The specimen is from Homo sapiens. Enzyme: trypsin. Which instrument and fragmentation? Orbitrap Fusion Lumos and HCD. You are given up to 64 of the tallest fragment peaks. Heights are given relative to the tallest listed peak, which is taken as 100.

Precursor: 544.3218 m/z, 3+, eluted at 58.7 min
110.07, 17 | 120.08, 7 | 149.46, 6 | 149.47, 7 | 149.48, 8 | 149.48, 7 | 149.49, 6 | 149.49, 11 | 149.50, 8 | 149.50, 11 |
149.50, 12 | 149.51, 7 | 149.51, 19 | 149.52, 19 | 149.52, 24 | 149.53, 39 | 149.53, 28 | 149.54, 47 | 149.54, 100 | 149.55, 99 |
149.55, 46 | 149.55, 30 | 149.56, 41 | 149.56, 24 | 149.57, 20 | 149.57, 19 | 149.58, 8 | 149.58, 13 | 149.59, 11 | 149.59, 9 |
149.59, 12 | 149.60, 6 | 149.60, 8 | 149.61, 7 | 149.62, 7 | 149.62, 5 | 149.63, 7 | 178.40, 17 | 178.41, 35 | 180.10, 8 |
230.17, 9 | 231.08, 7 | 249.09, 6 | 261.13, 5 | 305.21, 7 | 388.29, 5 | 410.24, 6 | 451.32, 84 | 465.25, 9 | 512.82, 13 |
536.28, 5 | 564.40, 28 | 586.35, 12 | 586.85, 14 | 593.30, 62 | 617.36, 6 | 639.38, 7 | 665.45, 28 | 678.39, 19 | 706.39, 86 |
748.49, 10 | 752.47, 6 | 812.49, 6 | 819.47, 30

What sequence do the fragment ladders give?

The 3+ precursor at m/z 544.3218 corresponds to a neutral mass of 1629.944 Da.

Take water plus a proton (19.018) as the start and read the y series from the C-terminus:
y1 451.32: +432.30 = K(+304.21)
y2 564.40: +113.08 = L/I
y3 665.45: +101.05 = T
y4 812.49: +147.04 = M(+15.99)
From the final y ion to the whole peptide (MH+): 818.46 = an open gap

b ions, from the N-terminus, starting at a proton (1.007):
b1 465.25: +464.24 = C(+57.02) with the terminal +304.21
b2 536.28: +71.03 = A
b3 593.30: +57.02 = G
b4 706.39: +113.09 = L/I
b5 819.47: +113.08 = L/I

Record: peptide (+304.21)-C(+57.02)AGLLM(+15.99)TLK(+304.21), matched; mass 1629.944 Da, calculated. The mass differences alone cannot distinguish L from I.

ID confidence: firm
Peaks accounted for: 305.21 -> intact tag; 451.32 -> y1; 465.25 -> b1; 536.28 -> b2; 564.40 -> y2; 593.30 -> b3; 665.45 -> y3; 678.39 -> a4; 706.39 -> b4; 748.49 -> y4-64; 812.49 -> y4; 819.47 -> b5